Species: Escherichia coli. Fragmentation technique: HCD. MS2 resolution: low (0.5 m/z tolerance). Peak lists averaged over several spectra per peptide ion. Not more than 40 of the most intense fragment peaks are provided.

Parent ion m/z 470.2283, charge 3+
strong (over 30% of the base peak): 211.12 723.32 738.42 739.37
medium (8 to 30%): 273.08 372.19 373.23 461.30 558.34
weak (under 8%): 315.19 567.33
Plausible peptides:
1. GLSQGSGVAFDNEK	uncertain
Annotated peaks: 723.32 [y6+], 373.23 [y3-NH3+], 372.19 [y3-H2O+], 558.34 [b12-H2O++]